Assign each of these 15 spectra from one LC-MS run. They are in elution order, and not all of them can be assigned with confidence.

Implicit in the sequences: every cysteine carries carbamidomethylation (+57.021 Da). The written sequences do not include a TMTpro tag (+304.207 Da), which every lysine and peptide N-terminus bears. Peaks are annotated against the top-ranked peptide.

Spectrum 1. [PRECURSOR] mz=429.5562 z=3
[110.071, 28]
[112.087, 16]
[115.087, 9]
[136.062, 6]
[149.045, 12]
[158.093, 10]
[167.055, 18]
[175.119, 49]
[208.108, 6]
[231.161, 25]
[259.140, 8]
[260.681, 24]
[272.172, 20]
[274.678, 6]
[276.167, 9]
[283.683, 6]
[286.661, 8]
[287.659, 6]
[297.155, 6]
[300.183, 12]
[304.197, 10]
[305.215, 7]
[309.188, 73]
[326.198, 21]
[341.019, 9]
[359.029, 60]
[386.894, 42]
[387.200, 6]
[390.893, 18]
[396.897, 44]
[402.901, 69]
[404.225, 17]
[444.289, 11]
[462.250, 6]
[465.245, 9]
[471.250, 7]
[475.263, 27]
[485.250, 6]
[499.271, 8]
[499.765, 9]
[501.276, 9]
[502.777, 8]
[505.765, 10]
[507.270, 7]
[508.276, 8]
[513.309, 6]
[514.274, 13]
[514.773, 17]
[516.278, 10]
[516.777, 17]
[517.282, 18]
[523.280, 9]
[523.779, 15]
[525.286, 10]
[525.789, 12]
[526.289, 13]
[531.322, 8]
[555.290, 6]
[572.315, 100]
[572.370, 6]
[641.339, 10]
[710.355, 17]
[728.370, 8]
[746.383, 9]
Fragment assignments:
175.119	y1
276.167	y2
404.225	y3
475.263	y4
572.315	y5
286.661	y5 2+
231.161	b1 2+
274.678	b2 2+
158.093	y1-NH3
259.140	y2-NH3
387.200	y3-NH3
555.290	y5-NH3
641.339	y6-H3PO4
728.370	y7-H3PO4
531.322	b2-NH3
309.188	b3-H3PO4 2+
396.897	precursor-H3PO4 3+
297.155	internal PAQ
112.087	imm R-NH3
305.215	cleaved tag
Possible peptides:
1. RSS[+79.9663]PAQTR | 98%
Chemical formula: C43[13C]7H89N16[15N]2O19P; Intensity explained: 41%

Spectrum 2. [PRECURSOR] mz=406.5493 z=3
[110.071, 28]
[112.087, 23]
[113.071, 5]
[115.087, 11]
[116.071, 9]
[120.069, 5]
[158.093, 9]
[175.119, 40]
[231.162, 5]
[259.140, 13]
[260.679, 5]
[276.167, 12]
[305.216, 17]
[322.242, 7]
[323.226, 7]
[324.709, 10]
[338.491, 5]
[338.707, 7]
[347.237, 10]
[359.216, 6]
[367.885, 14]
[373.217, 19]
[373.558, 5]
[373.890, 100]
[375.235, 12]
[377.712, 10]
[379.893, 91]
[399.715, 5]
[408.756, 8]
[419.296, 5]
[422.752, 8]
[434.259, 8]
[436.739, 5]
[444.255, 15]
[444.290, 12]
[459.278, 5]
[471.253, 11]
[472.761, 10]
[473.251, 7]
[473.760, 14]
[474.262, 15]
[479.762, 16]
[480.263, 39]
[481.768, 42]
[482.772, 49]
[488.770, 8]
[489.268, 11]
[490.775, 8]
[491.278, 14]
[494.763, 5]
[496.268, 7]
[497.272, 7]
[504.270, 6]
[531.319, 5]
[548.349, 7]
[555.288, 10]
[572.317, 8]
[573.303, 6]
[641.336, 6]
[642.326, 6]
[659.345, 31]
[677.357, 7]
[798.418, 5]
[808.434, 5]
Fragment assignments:
175.119	y1
276.167	y2
375.235	y3
231.162	b1 2+
548.349	b2
338.707	b3 2+
158.093	y1-NH3
259.140	y2-NH3
444.255	y4-H3PO4
572.317	y5-H3PO4
659.345	y6-H3PO4
531.319	b2-NH3
373.217	b4-H3PO4 2+
422.752	b5-H3PO4 2+
373.890	precursor-H3PO4 3+
112.087	imm R-NH3
305.216	cleaved tag
Possible peptides:
1. RSQS[+79.9663]VTR | 99%
Chemical formula: C40[13C]7H86N15[15N]2O18P; Intensity explained: 36%

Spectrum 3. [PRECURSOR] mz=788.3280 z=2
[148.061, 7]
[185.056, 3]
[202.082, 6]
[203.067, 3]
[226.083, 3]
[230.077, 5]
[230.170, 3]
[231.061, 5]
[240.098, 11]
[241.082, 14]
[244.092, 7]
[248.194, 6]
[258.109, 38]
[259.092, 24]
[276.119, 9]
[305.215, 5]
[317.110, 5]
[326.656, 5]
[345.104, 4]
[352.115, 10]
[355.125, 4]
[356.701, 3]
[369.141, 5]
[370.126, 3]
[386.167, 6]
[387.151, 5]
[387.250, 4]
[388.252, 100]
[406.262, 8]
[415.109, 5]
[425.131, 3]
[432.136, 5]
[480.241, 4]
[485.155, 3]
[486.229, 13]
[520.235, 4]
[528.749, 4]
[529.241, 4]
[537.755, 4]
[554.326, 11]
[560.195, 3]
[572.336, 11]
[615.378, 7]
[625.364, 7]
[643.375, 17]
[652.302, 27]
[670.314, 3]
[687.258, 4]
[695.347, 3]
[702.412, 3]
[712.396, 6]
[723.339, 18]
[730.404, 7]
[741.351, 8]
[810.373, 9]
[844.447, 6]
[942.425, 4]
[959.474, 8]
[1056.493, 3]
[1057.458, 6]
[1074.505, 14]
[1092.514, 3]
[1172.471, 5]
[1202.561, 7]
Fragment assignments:
148.061	y1
276.119	y2
486.229	b1
670.314	b3
741.351	b4
942.425	b6
1057.458	b7
1172.471	b8
258.109	y2-H2O
259.092	y2-NH3
386.167	y3-H2O
387.151	y3-NH3
572.336	b3-H3PO4
652.302	b3-H2O
643.375	b4-H3PO4
723.339	b4-H2O
730.404	b5-H3PO4
810.373	b5-H2O
844.447	b6-H3PO4
959.474	b7-H3PO4
1074.505	b8-H3PO4
1202.561	b9-H3PO4
202.082	internal SN
203.067	internal DD-CO
230.077	internal ND
231.061	internal DD
244.092	internal DQ
317.110	internal SND
345.104	internal NDD
432.136	internal SNDD
305.215	cleaved tag
Possible peptides:
1. T[+79.9663]PSASNDDQQE | 99%
Chemical formula: C53[13C]7H96N15[15N]2O30P; Intensity explained: 53%

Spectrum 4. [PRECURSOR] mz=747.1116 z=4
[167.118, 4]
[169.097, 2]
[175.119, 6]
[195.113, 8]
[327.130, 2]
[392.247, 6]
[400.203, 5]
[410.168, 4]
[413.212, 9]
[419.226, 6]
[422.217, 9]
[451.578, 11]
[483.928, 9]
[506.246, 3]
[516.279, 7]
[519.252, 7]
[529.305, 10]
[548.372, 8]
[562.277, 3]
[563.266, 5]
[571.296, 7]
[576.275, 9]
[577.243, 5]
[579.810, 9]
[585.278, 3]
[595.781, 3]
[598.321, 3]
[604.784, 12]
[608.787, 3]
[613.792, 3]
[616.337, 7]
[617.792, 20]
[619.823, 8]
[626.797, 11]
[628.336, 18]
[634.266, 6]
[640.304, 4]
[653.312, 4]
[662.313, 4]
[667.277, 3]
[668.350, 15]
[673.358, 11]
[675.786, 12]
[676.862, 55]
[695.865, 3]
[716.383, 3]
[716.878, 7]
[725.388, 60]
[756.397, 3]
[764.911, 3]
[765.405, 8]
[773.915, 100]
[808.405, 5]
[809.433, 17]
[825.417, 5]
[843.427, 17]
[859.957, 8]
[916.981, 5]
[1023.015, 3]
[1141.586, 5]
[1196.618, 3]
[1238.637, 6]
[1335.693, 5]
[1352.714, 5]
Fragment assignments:
175.119	y1
808.405	y7
579.810	y10 2+
628.336	y11 2+
419.226	y11 3+
1352.714	y12
676.862	y12 2+
451.578	y12 3+
725.388	y13 2+
483.928	y13 3+
773.915	y14 2+
516.279	y14 3+
809.433	y15 2+
859.957	y16 2+
916.981	y17 2+
1023.015	y19 2+
392.247	b1
529.305	b2
616.337	b3
673.358	b4
577.243	b8 2+
634.266	b9 2+
1141.586	y10-NH3
571.296	y10-NH3 2+
1238.637	y11-NH3
619.823	y11-NH3 2+
1335.693	y12-NH3
668.350	y12-NH3 2+
716.383	y13-H2O 2+
716.878	y13-NH3 2+
764.911	y14-H2O 2+
765.405	y14-NH3 2+
598.321	b3-H2O
756.397	b5-H2O
843.427	b6-H3PO4
422.217	b6-H3PO4 2+
585.278	b9-H3PO4 2+
675.786	b10-H2O 2+
167.118	internal PP-CO
169.097	internal AP
195.113	internal PP
327.130	internal PDN
Possible peptides:
1. SHSGTS[+79.9663]PDNTAPPPPPPRPQPSHSR | 85%
2. SHSGT[+79.9663]SPDNTAPPPPPPRPQPSHSR | 10%
Chemical formula: C118[13C]7H195N38[15N]2O43P; Intensity explained: 79%

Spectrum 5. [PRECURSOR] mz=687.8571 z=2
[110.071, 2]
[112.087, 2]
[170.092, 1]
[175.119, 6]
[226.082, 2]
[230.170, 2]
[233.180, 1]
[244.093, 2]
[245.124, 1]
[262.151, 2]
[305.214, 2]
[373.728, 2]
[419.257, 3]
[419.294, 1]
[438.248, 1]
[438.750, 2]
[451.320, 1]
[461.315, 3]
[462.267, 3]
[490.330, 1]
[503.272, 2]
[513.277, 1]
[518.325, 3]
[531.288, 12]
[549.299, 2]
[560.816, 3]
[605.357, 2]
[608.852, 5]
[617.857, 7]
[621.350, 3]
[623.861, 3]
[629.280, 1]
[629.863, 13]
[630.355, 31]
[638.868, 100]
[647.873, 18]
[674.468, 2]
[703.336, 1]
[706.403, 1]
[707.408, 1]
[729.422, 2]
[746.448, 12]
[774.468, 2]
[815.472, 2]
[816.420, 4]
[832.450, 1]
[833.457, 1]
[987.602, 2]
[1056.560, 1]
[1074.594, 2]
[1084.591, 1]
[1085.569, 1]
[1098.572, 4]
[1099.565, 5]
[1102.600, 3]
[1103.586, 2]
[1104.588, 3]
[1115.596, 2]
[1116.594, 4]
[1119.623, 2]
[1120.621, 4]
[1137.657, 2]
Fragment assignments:
175.119	y1
262.151	y2
462.267	y4
461.315	b1
746.448	b4
373.728	b4 2+
245.124	y2-NH3
531.288	y5-H3PO4
703.336	y7-H3PO4
816.420	y8-H3PO4
729.422	b4-NH3
815.472	b5-H3PO4
638.868	precursor-H3PO4 2+
112.087	imm R-NH3
305.214	cleaved tag
Possible peptides:
1. RLGDS[+79.9663]SLSR | 95%
Chemical formula: C47[13C]7H97N16[15N]2O21P; Intensity explained: 49%

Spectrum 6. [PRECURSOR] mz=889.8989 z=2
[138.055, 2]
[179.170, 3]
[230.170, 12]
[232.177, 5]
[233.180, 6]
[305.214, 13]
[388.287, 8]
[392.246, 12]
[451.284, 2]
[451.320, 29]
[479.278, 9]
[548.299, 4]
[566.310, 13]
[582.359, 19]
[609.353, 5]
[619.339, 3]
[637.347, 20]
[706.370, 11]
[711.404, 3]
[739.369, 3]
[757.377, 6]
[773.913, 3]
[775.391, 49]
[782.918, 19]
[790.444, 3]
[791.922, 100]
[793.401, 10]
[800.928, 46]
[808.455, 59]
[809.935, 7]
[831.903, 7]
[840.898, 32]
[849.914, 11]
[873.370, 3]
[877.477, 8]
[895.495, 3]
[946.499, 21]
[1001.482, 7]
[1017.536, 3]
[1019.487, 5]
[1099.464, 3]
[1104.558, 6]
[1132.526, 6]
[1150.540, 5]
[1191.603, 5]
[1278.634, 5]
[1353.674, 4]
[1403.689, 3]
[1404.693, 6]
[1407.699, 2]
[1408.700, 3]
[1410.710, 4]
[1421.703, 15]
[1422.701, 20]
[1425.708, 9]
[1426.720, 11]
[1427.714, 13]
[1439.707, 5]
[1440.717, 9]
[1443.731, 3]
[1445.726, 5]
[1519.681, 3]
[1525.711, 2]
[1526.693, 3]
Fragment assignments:
451.320	y1
582.359	y2
711.404	y3
808.455	y4
392.246	b1
479.278	b2
566.310	b3
637.347	b4
790.444	y4-H2O
877.477	y5-H3PO4
548.299	b3-H2O
619.339	b4-H2O
706.370	b5-H3PO4
873.370	b6-H3PO4
1099.464	b8-H3PO4
451.284	a2
609.353	a4
305.214	cleaved tag
Possible peptides:
1. SSSAS[+79.9663]S[+79.9663]PEMK | 99%
Chemical formula: C55[13C]14H119N13[15N]4O30P2S; Intensity explained: 30%

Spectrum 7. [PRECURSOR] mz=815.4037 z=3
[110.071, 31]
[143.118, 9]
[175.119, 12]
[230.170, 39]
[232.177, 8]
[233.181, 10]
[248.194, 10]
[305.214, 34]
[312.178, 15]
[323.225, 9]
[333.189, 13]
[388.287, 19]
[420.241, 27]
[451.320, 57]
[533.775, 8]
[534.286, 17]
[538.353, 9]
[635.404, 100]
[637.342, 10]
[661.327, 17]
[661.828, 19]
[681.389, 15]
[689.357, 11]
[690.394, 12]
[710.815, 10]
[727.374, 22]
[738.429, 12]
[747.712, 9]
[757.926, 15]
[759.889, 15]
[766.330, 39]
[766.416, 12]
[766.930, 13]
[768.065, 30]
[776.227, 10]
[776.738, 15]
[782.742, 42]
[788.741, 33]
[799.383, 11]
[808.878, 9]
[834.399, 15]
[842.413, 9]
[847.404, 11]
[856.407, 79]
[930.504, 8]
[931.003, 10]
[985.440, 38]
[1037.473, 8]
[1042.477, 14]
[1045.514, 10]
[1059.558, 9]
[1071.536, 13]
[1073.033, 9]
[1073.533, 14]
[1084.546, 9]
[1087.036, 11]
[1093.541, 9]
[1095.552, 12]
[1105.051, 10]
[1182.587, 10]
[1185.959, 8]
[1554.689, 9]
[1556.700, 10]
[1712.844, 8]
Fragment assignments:
451.320	y1
538.353	y2
635.404	y3
420.241	b1
799.383	b4
985.440	b6
681.389	y10-H3PO4 2+
856.407	b13-H3PO4 2+
782.742	precursor-H3PO4 3+
305.214	cleaved tag
Possible peptides:
1. DYSEADGLSERTT[+79.9663]PSK | 75%
2. DYSEADGLS[+79.9663]ERTTPSK | 10%
3. DYSEADGLSERT[+79.9663]TPSK | 5%

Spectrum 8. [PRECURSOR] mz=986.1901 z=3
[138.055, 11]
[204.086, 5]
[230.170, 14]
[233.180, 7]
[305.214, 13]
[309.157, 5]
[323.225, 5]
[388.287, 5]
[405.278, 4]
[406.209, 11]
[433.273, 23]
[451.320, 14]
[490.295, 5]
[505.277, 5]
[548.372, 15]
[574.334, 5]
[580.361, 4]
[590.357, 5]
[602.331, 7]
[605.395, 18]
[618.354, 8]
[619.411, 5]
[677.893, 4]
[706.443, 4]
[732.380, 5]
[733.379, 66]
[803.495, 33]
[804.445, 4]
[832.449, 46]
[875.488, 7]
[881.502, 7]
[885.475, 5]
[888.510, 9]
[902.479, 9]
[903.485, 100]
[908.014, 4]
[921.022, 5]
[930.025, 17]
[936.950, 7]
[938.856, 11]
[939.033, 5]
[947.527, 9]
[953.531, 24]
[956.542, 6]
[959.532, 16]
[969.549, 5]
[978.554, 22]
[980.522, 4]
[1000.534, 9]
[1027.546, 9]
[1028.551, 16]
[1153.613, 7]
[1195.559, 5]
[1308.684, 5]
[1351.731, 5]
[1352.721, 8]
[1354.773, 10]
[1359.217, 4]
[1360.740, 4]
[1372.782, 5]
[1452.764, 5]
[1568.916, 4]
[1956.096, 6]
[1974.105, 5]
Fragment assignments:
451.320	y1
548.372	y2
605.395	y3
706.443	y4
803.495	y5
1452.764	y10
1027.546	y16 2+
433.273	b1
490.295	b2
618.354	b3
733.379	b4
832.449	b5
903.485	b6
1000.534	b7
1308.684	b10
1354.773	y10-H3PO4
677.893	y10-H3PO4 2+
881.502	y14-H3PO4 2+
930.025	y15-H3PO4 2+
1956.096	y16-H3PO4
978.554	y16-H3PO4 2+
885.475	b6-H2O
1028.551	b17-H3PO4 2+
405.278	a1
590.357	a3
875.488	a6
953.531	precursor-H3PO4 3+
980.522	precursor-NH3 3+
309.157	internal PPN
406.209	internal PPPN
505.277	internal PPNPV
602.331	internal PPPNPV
305.214	cleaved tag
Possible peptides:
1. QGQDVAPPPNPVPQRTS[+79.9663]PTGPK | 90%
2. QGQDVAPPPNPVPQRT[+79.9663]SPTGPK | 10%
Chemical formula: C114[13C]14H209N32[15N]4O41P; Intensity explained: 72%

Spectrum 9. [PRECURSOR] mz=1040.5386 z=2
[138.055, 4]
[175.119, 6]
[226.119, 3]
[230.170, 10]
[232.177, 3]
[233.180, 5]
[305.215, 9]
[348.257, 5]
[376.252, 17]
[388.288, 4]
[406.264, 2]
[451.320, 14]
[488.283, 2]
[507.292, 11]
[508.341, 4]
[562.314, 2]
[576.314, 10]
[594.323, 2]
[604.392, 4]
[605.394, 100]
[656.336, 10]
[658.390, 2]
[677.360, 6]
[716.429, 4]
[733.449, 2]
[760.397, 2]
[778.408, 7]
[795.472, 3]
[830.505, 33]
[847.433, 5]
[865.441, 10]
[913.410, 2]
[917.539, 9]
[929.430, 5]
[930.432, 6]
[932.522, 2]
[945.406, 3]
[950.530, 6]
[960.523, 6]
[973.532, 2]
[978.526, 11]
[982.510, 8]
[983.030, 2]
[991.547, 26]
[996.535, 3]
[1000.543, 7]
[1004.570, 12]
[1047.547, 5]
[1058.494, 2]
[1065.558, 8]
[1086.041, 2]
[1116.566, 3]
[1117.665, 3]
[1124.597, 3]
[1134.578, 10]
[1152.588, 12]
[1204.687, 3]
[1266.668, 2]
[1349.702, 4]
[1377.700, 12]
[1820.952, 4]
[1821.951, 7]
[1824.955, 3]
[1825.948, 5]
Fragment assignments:
451.320	y1
508.341	y2
605.394	y3
733.449	y4
830.505	y5
917.539	y6
1004.570	y7
1204.687	y9
376.252	b1
507.292	b2
594.323	b3
716.429	y4-NH3
576.314	b3-H2O
677.360	b4-H3PO4
778.408	b5-H3PO4
865.441	b6-H3PO4
945.406	b6-H2O
978.526	b7-H3PO4
1058.494	b7-H2O
1065.558	b8-H3PO4
1152.588	b9-H3PO4
1377.700	b11-H3PO4
348.257	a1
991.547	precursor-H3PO4 2+
226.119	internal PQ
305.215	cleaved tag
Possible peptides:
1. AMST[+79.9663]TSISSPQPGK | 60%
2. AMS[+79.9663]TTSISSPQPGK | 20%
3. AMSTT[+79.9663]SISSPQPGK | 15%

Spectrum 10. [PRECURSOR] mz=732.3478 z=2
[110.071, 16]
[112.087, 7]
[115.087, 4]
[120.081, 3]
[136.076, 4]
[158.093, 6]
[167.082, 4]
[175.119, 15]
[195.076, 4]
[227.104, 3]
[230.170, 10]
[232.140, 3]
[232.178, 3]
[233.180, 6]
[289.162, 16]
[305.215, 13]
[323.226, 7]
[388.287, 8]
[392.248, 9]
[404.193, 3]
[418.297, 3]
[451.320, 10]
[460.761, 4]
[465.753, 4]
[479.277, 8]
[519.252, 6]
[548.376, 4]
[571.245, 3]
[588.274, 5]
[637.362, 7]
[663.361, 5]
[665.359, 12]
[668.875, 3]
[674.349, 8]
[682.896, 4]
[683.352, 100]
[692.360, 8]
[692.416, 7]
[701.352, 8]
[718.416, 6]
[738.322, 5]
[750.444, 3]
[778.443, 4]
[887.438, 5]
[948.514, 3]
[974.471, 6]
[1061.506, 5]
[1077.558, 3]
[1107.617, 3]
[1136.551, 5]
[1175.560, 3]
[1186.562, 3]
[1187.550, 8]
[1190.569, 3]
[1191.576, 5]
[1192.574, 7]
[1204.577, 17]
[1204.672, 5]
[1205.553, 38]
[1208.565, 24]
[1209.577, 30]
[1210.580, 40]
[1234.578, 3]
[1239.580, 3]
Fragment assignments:
175.119	y1
232.140	y2
289.162	y3
519.252	y5
392.248	b1
479.277	b2
665.359	b3
778.443	b4
158.093	y1-NH3
588.274	y6-H3PO4
701.352	y7-H3PO4
887.438	y8-H3PO4
974.471	y9-H3PO4
948.514	b6-H3PO4
1077.558	b7-H3PO4
637.362	a3
750.444	a4
683.352	precursor-H3PO4 2+
112.087	imm R-NH3
305.215	cleaved tag
Possible peptides:
1. SSWLS[+79.9663]TEGGR | 98%
Chemical formula: C53[13C]7H96N15[15N]2O23P; Intensity explained: 41%

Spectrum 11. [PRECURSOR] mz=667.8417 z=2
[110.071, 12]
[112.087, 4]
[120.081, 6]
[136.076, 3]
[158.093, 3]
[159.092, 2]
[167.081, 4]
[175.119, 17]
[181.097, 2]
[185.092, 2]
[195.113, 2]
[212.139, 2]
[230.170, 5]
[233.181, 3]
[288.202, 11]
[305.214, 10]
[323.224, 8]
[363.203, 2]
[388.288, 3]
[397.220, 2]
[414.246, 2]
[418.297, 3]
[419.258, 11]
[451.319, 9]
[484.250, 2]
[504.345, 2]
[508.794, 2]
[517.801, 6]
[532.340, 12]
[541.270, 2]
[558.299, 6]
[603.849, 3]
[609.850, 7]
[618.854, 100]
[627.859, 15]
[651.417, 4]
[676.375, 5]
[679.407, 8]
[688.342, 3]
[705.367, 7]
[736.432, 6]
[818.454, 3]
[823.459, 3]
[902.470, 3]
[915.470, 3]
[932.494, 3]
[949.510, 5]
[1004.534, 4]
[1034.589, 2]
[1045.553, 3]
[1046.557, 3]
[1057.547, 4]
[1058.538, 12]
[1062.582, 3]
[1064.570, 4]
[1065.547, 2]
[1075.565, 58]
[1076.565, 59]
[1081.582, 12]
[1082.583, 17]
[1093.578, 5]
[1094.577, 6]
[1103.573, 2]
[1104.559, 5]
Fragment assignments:
175.119	y1
288.202	y2
419.258	b1
532.340	b2
679.407	b3
736.432	b4
823.459	b5
158.093	y1-NH3
414.246	y4-H3PO4
558.299	y6-H3PO4
705.367	y7-H3PO4
818.454	y8-H3PO4
949.510	b7-H3PO4
1062.582	b8-H3PO4
504.345	a2
651.417	a3
618.854	precursor-H3PO4 2+
112.087	imm R-NH3
120.081	imm F
305.214	cleaved tag
Possible peptides:
1. NLFGSGS[+79.9663]LR | 98%
Chemical formula: C49[13C]7H93N14[15N]2O19P; Intensity explained: 41%

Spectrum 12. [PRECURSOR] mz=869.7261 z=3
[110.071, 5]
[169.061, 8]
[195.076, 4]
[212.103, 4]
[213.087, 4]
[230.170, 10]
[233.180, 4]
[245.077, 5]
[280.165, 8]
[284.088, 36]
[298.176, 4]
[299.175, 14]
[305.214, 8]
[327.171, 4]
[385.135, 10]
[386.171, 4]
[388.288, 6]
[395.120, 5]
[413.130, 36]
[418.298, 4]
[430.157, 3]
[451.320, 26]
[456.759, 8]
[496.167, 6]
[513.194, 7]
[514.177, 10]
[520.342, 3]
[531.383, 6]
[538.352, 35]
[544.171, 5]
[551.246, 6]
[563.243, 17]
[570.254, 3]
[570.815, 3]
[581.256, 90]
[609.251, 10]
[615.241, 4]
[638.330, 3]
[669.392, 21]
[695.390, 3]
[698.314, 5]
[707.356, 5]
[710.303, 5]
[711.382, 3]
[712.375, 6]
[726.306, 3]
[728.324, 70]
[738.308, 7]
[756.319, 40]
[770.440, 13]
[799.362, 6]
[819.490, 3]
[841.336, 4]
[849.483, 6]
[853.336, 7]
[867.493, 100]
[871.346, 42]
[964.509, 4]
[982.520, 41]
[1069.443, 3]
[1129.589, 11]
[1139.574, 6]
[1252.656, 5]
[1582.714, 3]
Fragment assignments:
451.320	y1
695.390	y3
418.298	b1
531.383	b2
456.759	b5 2+
570.815	b7 2+
110.071	imm H
305.214	cleaved tag
Possible peptides:
1. LLHEDLDES[+79.9663]DDDMDEK | 90%
Chemical formula: C93[13C]14H170N21[15N]4O45PS; Intensity explained: 7%

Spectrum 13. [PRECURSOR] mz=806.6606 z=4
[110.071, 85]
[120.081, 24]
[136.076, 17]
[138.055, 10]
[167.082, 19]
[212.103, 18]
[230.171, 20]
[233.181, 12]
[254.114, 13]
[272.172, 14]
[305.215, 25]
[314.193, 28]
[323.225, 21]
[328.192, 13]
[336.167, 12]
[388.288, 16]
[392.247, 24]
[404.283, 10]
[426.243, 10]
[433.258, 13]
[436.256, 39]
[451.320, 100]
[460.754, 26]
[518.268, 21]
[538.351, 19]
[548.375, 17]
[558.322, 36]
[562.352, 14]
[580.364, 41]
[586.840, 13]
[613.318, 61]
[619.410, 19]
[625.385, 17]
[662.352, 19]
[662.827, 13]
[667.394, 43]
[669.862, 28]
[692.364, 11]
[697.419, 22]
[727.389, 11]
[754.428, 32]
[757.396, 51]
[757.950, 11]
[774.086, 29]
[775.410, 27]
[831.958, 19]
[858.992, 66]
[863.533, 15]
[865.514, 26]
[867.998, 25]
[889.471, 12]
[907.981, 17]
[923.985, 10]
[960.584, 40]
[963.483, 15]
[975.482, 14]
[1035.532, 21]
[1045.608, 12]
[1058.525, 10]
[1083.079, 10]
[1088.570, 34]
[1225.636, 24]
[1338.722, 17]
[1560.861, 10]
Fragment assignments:
451.320	y1
580.364	y2
667.394	y3
754.428	y4
426.243	y5 2+
436.256	b1
662.352	b3
975.482	b6
1088.570	b7
1225.636	b8
613.318	b8 2+
1338.722	b9
669.862	b9 2+
775.410	b11 2+
831.958	b12 2+
562.352	y2-H2O
460.754	y6-H3PO4 2+
1035.532	y7-H3PO4
518.268	y7-H3PO4 2+
923.985	b14-NH3 2+
212.103	internal PN
110.071	imm H
305.215	cleaved tag
Possible peptides:
1. MPEANQLHLPNLNSQVDS[+79.9663]PSSEK | 90%
Chemical formula: C122[13C]14H222N33[15N]4O48PS; Intensity explained: 48%

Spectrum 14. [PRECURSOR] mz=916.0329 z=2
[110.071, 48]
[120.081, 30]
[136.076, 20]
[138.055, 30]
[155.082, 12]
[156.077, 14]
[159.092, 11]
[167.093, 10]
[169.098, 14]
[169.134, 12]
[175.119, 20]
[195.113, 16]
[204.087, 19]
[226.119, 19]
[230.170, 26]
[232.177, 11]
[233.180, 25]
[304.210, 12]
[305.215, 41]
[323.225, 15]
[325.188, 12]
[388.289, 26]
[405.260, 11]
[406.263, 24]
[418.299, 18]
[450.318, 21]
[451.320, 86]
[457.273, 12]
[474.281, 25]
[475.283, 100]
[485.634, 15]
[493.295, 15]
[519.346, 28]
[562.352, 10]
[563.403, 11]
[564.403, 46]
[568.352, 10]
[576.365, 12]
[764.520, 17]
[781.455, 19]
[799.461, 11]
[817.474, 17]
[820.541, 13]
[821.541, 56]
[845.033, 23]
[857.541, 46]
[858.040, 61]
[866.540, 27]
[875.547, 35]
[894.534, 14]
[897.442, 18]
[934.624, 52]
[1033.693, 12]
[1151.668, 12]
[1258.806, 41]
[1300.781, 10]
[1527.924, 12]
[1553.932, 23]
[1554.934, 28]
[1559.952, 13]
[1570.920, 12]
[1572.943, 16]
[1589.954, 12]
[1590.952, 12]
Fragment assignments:
451.320	y1
564.403	y2
764.520	y4
821.541	y5
934.624	y6
1033.693	y7
1258.806	y9
406.263	b1
897.442	b5
475.283	b2-H3PO4
799.461	b5-H3PO4
325.188	internal PQV
305.215	cleaved tag
Possible peptides:
1. TS[+79.9663]PQVLGSILK | 99%
Chemical formula: C67[13C]14H142N15[15N]4O25P; Intensity explained: 34%

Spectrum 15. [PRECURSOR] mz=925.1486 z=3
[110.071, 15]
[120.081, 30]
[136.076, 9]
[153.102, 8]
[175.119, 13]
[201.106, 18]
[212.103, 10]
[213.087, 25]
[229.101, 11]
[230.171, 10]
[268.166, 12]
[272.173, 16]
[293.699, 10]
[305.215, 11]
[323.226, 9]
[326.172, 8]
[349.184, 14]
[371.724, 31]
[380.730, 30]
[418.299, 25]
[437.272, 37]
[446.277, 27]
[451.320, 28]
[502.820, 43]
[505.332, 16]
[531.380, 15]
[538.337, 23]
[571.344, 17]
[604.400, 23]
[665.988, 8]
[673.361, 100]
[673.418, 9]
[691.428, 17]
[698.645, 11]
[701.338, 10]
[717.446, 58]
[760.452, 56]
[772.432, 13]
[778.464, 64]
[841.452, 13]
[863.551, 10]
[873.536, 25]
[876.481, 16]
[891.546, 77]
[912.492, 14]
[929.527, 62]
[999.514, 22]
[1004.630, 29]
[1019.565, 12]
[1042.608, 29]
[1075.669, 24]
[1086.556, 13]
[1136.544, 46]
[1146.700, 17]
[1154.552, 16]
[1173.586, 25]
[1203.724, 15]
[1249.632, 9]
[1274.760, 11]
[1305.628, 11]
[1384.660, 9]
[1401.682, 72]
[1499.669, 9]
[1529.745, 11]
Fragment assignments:
175.119	y1
349.184	y3
673.361	y6
772.432	y7
1499.669	y14
418.299	b1
505.332	b2
604.400	b3
691.428	b4
778.464	b5
891.546	b6
1004.630	b7
1075.669	b8
1146.700	b9
1203.724	b10
1274.760	b11
841.452	y8-H3PO4
912.492	y9-H3PO4
999.514	y10-H3PO4
1086.556	y11-H3PO4
1173.586	y12-H3PO4
1401.682	y14-H3PO4
701.338	y14-H3PO4 2+
1529.745	y16-H3PO4
673.418	b4-H2O
760.452	b5-H2O
873.536	b6-H2O
863.551	a6
201.106	internal PM-CO
212.103	internal PN
229.101	internal PM
305.215	cleaved tag
Possible peptides:
1. LSVSSLLAAGAPMSSSAS[+79.9663]VPNLSSR | 90%
Chemical formula: C108[13C]7H199N30[15N]2O42PS; Intensity explained: 54%

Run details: The sample originates from Homo sapiens. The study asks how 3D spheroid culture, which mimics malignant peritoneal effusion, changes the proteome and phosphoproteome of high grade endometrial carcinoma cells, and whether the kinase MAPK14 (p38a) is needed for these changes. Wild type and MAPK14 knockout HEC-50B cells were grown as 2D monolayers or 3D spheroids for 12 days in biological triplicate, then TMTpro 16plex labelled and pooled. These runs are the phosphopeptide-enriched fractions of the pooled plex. Conditions of this sample: strain: HEC-50B; material: cells; time: 12 days culture; extract: phosphopeptides (Fe-NTA enrichment); mixed conditions: wild type and MAPK14 knockout, 2D monolayer and 3D spheroid; fraction: 1. The enzyme used for digestion was trypsin. Acquired on Orbitrap Exploris 480 with HCD.